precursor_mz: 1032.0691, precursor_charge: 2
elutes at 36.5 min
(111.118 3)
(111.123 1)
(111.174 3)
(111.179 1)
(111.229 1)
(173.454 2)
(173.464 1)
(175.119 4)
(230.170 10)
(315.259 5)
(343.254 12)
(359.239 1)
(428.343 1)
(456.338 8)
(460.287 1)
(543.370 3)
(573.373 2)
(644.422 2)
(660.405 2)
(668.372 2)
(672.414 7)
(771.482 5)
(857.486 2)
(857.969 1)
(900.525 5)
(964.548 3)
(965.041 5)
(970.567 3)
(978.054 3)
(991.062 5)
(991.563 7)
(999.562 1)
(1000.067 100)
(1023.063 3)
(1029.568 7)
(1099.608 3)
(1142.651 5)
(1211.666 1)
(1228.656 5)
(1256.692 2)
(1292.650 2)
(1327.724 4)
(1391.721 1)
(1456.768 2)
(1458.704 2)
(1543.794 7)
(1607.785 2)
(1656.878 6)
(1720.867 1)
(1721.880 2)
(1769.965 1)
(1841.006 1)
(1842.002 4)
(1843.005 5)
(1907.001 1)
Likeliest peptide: [TMT6plex]-LLSEVEELNM[Oxidation]SLTALR
Est. probability: 0.99
Calculated mass: 2062.1183 Da
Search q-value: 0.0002
Organism: Homo sapiens
Observed mass: 2062.124 Da
Peak labels:
y1 175.119
y3 359.239
y4 460.287
y5 573.373
y6 660.405
y11 1292.650
y12 1391.721
y14 1607.785
y15 1720.867
b1 343.254
b2 456.338
b3 543.370
b4 672.414
b5 771.482
b6 900.525
b7 1029.568
b8 1142.651
b9 1256.692
y8-64 857.486
y9-64 970.567
y10-64 1099.608
y11-64 1228.656
y12-64 1327.724
y13-64 1456.768
y14-64 1543.794
y15-64 1656.878
a1 315.259
a2 428.343
a4 644.422
precursor-64(2+) 1000.067
precursor-18(2+) 1023.063
cleaved tag 230.170
y15 13C 1721.880

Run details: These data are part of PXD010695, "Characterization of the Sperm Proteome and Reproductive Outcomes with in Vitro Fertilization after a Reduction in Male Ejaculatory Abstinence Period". The sample was sourced from Homo sapiens. Conditions of this sample: material: sperm from semen; clinical group: normal. The peptides come from proteins digested with trypsin. The mass spectrometer used was Orbitrap Fusion, with HCD as the fragmentation method.